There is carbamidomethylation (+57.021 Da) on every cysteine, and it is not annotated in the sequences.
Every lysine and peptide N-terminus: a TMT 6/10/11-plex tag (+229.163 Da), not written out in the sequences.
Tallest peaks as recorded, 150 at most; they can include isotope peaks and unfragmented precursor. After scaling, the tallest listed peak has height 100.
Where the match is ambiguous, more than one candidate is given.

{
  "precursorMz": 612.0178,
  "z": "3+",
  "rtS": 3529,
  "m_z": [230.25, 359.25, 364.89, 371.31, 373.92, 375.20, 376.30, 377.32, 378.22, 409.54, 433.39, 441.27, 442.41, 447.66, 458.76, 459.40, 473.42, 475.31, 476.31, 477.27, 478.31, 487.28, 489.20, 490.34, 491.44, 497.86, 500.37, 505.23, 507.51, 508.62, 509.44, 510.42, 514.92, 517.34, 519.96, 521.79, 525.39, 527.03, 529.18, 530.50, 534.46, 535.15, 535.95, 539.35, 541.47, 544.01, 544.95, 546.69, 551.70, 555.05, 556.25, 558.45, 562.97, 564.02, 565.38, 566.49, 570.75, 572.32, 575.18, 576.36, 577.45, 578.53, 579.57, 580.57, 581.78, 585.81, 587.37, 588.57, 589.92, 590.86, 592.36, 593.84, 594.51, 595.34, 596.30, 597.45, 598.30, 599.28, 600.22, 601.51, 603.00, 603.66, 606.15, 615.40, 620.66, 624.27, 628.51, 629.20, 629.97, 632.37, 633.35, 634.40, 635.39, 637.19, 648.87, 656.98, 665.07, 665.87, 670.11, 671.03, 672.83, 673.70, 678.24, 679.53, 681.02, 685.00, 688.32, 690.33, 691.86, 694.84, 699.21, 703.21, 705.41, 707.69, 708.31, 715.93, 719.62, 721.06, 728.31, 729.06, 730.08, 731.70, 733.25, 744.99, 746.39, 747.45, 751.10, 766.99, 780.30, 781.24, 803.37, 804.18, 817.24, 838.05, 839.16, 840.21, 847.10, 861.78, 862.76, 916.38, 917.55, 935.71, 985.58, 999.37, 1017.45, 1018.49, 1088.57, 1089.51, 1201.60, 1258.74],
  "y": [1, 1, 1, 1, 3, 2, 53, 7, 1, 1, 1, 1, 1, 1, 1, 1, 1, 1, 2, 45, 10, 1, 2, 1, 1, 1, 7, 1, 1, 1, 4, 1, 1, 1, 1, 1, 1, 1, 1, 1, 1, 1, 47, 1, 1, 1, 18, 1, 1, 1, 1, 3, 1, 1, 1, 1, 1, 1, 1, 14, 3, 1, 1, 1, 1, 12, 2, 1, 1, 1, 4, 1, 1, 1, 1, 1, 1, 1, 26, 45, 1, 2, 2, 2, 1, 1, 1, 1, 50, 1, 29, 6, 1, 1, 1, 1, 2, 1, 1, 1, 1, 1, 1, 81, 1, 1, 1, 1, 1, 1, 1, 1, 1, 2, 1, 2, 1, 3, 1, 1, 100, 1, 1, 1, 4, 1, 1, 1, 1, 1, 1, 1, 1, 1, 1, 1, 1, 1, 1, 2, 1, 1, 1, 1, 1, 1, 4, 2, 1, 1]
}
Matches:
- MTPEDLTAIGVTK (99%)
Modifications: only the fixed ones
Molecular formula: C75[13C]8H142N16[15N]2O25S
Calculated monoisotopic mass: 1833.0323 Da
Error: -0.4 ppm
Intensity explained: 80%
Bond coverage: 6 of 12
Stretches of unproven order: M1-T7
Fragment assignments: 373.92 = y5++, 376.30 = y1, 377.32 = y1 isotope, 477.27 = y2, 478.31 = y2 isotope, 500.37 = b7-H2O++, 509.44 = b7++, 535.95 = b8-H2O++, 544.95 = b8++, 558.45 = y3-H2O, 576.36 = y3, 577.45 = y3 isotope, 592.36 = b9-H2O++, 601.51 = b9++, 615.40 = y4-H2O, 629.97 = b10++, 633.35 = y4, 634.40 = y4 isotope, 679.53 = b11++, 721.06 = b12-H2O++, 730.08 = b12++, 746.39 = y5, 747.45 = y5 isotope, 1088.57 = b8, 1089.51 = b8 isotope

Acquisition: Biological source: Homo sapiens. The sample: material: cells (streptavidin-enriched proximity-labeled proteins); genotype: doxycycline-inducible AT1R-APEX overexpression; extract: biotin-streptavidin enrichment; method: TMT multiplexed labeling, Orbitrap. Digestion enzyme: trypsin. Fragmentation technique: CID. Fragments were measured at unit resolution, so match them within 0.5 m/z.